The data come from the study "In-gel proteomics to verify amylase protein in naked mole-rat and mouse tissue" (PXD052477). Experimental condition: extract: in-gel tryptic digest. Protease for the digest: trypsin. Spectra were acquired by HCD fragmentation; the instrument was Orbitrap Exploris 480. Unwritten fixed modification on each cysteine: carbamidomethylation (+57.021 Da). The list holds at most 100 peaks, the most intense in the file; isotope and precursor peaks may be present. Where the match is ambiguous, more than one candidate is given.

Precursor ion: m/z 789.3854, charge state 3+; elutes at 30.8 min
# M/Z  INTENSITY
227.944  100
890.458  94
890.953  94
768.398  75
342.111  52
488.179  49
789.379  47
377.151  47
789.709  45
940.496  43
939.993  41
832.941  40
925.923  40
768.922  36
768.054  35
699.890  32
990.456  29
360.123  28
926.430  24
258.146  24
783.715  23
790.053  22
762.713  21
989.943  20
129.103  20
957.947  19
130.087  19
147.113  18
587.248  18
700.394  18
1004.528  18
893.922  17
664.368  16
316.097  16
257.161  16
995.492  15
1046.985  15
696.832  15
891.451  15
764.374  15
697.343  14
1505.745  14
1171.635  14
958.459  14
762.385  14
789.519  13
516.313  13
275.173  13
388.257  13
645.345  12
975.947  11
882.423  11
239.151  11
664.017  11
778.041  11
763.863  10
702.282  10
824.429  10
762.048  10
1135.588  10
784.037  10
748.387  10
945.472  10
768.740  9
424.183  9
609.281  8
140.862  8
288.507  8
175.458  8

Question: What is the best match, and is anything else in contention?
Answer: [Gln->pyro-Glu]-QTM[Oxidation]QVDEHARPQTSLEQLQK [99%]

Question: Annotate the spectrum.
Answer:
m/z 129.103: y1-H2O
m/z 130.087: y1-NH3
m/z 147.113: y1
m/z 257.161: y2-H2O
m/z 258.146: y2-NH3
m/z 275.173: y2
m/z 342.111: b3-H2O
m/z 360.123: b3
m/z 377.151: internal-TM[Oxidation]Q
m/z 388.257: y3
m/z 424.183: b4-CH4SO
m/z 488.179: b4
m/z 516.313: y4
m/z 587.248: b5
m/z 645.345: y5
m/z 664.368: y11^2
m/z 699.890: y12^2
m/z 700.394: y12^2 isotope
m/z 702.282: b6
m/z 768.054: precursor-CH4SO^3
m/z 783.715: precursor-NH3^3
m/z 824.429: y14-NH3^2
m/z 832.941: y14^2
m/z 890.458: y15^2
m/z 890.953: y15^2 isotope
m/z 891.451: y15^2 2nd isotope
m/z 925.923: b16^2
m/z 926.430: b16^2 isotope
m/z 939.993: y16^2
m/z 940.496: y16^2 isotope
m/z 989.943: b17^2
m/z 995.492: y17-NH3^2
m/z 1171.635: y10